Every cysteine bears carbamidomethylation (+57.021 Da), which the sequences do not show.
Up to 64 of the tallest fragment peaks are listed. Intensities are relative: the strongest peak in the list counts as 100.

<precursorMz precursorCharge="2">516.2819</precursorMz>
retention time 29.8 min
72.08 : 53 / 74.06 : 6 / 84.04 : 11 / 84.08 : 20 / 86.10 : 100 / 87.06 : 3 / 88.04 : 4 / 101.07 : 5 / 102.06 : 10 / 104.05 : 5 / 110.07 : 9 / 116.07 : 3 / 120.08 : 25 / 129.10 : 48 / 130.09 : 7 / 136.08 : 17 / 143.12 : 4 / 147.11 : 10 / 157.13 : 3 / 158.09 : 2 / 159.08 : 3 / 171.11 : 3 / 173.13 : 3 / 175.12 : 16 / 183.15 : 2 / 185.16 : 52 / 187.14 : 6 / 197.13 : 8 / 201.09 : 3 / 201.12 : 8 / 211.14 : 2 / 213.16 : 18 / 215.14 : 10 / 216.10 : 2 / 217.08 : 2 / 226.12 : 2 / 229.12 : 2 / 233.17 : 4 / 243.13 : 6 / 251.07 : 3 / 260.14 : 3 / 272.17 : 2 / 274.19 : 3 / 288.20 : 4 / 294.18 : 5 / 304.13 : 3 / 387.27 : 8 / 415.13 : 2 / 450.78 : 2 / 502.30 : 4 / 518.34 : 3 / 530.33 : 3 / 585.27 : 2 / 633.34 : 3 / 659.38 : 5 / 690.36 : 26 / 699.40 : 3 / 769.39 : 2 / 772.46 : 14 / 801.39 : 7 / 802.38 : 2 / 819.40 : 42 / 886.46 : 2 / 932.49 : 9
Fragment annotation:
| m/z | ion |
|---|---|
| 175.12 | y1 |
| 274.19 | y2 |
| 387.27 | y3 |
| 502.30 | y4 |
| 633.34 | y5 |
| 690.36 | y6 |
| 819.40 | y7 |
| 932.49 | y8 |
| 213.16 | b2 |
| 158.09 | y1-NH3 |
| 801.39 | y7-H2O |
| 802.38 | y7-NH3 |
| 185.16 | a2 |
| 201.12 | int(DI-CO) |
| 215.14 | int(LE-CO) |
| 229.12 | int(DI) |
| 243.13 | int(LE) |
| 72.08 | imm. V |
| 84.04 | imm. E-H2O |
| 86.10 | imm. L/I |
| 88.04 | imm. D |
| 102.06 | imm. E |
| 104.05 | imm. M |
Peptide candidates:
- VLEGMDIVR (prob. 99%)
Molecular formula: C44H78N12O14S
Calculated mass: 1030.5481 Da
Mass error: +1.1 ppm
Protein match: peptidylprolyl isomerase (PMEA_00011022, A0AAU9VLF3)
Observed mass: 1030.549 Da

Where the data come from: Organism of origin: Pocillopora acuta. Sample details: material: whole larvae (pool of 10); time: planula larva. Digestion: trypsin. Data were collected with HCD fragmentation on Q Exactive HF.